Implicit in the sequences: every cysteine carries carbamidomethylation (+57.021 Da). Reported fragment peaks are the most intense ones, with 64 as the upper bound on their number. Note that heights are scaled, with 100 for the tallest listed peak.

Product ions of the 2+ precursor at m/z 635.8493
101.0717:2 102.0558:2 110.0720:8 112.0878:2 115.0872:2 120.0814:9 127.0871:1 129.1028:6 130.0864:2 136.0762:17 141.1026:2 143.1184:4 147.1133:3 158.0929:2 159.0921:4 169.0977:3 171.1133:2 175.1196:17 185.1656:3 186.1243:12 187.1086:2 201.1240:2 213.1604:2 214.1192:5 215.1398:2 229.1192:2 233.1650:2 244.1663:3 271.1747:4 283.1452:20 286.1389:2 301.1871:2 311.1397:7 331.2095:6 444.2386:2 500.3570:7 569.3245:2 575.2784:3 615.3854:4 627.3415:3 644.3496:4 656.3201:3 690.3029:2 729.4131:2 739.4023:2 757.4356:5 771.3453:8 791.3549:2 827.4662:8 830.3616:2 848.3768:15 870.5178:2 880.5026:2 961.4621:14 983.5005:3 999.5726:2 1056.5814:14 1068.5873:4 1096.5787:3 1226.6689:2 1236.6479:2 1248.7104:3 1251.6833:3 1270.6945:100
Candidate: WTRPDDVLLR
Est. probability: 0.99
Modifications: none
Molecular formula: C57H91N17O16
Monoisotopic mass: 1269.6830 Da
Bond coverage: 5 of 9
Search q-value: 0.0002
From protein: Alkaline shock response membrane anchor protein AmaP (SRIMR7_31920, A0ABY3ZAH1)
Position in protein: 48-57
Species: Streptomyces rimosus
Marked peaks:
1270.6945	p
175.1196	y1
771.3453	b6
827.4662	y7
500.3570	y4
159.0921	Imm-W
271.1747	y2-NH3
1068.5873	a9
615.3854	y5
627.3415	p-NH3++
656.3201	b5
983.5005	b8
1096.5787	b9
444.2386	b3
158.0929	y1-NH3
112.0878	Imm-R-NH3

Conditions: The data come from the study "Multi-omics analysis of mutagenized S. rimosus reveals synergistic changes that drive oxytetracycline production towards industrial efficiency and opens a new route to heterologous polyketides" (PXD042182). The sample derives from Streptomyces rimosus subsp. rimosus. Sample conditions: material: cells. Peptides were generated by digestion with trypsin. The measurements were made on Q Exactive HF. Fragment peaks have been charge-reduced to 1+ wherever their charge could be determined.